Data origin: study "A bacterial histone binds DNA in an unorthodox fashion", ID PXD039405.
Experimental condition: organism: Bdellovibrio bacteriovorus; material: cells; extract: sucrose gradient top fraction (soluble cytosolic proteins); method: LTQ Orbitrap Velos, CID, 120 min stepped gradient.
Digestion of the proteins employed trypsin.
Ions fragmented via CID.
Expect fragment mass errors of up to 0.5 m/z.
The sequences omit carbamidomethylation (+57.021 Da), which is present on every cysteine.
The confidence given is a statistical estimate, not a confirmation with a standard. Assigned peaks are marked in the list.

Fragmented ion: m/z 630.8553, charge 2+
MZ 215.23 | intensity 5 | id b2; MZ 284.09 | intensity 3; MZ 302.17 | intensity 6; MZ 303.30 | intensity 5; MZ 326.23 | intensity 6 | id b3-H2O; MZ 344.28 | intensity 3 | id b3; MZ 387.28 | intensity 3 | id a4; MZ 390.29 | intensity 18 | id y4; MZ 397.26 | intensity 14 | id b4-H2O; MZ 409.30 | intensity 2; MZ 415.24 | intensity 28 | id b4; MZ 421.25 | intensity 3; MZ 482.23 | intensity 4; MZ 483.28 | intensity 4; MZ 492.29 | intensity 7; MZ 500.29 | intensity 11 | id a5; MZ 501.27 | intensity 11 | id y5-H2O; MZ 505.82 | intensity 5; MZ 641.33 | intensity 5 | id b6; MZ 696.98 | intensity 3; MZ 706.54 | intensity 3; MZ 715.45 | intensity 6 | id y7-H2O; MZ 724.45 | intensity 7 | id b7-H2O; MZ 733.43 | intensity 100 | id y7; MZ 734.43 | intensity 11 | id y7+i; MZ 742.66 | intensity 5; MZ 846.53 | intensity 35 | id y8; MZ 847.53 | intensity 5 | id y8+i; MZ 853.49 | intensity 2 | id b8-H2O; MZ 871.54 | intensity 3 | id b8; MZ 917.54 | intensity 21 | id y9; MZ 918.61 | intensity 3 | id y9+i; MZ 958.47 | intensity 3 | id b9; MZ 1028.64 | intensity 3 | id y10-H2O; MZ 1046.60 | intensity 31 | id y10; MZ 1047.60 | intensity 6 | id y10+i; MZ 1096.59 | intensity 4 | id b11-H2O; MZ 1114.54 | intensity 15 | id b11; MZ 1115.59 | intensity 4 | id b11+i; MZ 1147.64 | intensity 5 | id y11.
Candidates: {"ITEAILTESGVK": 0.99}
Mods: none; Precursor mass error: -1.0 ppm; Matched intensity: 88%; Cleavages seen: 9 of 11; Protein's organism: Bdellovibrio bacteriovorus; Observed mass: 1259.696 Da